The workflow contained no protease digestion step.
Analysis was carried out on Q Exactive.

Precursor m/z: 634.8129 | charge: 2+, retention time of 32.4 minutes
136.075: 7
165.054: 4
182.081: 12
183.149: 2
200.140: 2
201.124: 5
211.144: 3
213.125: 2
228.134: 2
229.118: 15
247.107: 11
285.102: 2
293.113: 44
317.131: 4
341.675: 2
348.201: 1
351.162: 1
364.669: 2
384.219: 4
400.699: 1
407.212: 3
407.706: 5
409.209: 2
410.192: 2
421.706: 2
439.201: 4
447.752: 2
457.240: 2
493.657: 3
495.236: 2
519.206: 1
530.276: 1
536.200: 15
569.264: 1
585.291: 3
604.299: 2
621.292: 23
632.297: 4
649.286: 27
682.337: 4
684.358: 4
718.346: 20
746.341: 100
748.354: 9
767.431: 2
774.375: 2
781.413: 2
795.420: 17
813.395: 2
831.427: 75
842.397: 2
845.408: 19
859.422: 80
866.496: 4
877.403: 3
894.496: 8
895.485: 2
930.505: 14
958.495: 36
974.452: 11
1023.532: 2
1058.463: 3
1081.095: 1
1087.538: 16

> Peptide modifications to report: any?
Yes. The peptide carries the following: oxidation on M4.

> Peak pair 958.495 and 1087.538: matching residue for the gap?
Here the gap is 129.043, a match for glutamate (E) with its residue mass of 129.043.

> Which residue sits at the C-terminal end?
Residue: tyrosine (Y).

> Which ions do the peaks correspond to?
182.081 y1
410.192 y3
774.375 y6
1058.463 y8
211.144 b2
348.201 b3
495.236 b4
632.297 b5
746.341 b6
859.422 b7
958.495 b8
1087.538 b9
293.113 y2-H2O
569.264 y9-H2O 2+
682.337 b6-CH4SO
364.669 b6-H2O 2+
795.420 b7-CH4SO
842.397 b7-NH3
421.706 b7-NH3 2+
894.496 b8-CH4SO
1023.532 b9-CH4SO
183.149 a2
604.299 a5
718.346 a6
831.427 a7
200.140 internal-NI-CO
201.124 internal-VE-CO
228.134 internal-NI
229.118 internal-VE
285.102 internal-HM[+15.9949]
536.200 internal-HM[+15.9949]HN
136.075 immonium Y

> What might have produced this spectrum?
1. LPHM[+15.9949]HNIVEY (confidence 99%)

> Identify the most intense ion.
The ion observed at m/z 746.341 is b6. It represents the first 6 residues (LPHMHN), charge 1+.

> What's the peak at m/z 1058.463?
What appears at m/z 1058.463 is y8, namely the last 8 residues (HMHNIVEY), charge 1+.

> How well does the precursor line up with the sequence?
Expected m/z 634.8082; deviation +7.3 ppm.

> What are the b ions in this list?
b2, b3, b4, b5, b6, b7, b8 and b9.